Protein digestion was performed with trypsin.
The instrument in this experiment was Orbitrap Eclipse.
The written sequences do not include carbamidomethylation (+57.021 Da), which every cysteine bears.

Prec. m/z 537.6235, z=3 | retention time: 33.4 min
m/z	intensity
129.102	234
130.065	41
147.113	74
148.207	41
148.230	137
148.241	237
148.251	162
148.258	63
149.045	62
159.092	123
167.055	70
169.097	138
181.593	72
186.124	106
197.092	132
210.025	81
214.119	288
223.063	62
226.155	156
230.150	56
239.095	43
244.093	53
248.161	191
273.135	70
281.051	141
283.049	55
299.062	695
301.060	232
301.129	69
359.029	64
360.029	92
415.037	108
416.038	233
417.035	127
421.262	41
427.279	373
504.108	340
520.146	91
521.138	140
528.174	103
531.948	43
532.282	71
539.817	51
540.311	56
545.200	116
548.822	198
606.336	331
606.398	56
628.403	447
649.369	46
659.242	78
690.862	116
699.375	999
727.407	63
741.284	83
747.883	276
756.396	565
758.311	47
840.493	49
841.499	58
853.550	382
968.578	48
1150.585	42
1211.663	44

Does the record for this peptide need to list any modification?
No, there is none to report.

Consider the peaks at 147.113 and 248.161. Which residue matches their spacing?
Measured gap 101.048 versus residue mass 101.048: a match to threonine (T).

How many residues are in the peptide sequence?
14 residues long.

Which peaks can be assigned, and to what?
147.113 y1 +K; 248.161 y2 +T; 628.403 y6; 853.550 y8 +PK; 427.279 y8 2+; 968.578 y9 +D; 548.822 y10 2+ +Q; 1211.663 y11 +D; 606.336 y11 2+; 699.375 y12 2+ +W; 756.396 y13 2+ +N; 214.119 b2 +VN; 758.311 b6; 129.102 y1-H2O; 230.150 y2-H2O; 539.817 y10-H2O 2+; 540.311 y10-NH3 2+; 690.862 y12-NH3 2+; 747.883 y13-NH3 2+; 197.092 b2-NH3; 741.284 b6-NH3; 186.124 a2; 531.948 parent-NH3 3+; 169.097 PA internal; 226.155 PK internal; 244.093 DQ internal; 273.135 NW-CO internal; 301.129 NW internal; 545.200 WDQD internal; 606.398 PKPALV internal; 159.092 imm W; 532.282 parent-NH3 3+ iso1

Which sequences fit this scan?
VNWDQDPKPALVTK
Assignment confidence: almost certain

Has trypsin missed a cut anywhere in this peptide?
No.

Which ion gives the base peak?
m/z 699.375, ion y12 2+, the last 12 residues (WDQDPKPALVTK), charge 2+.

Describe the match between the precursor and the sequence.
The computed m/z is 537.6227; the error is therefore +1.4 ppm.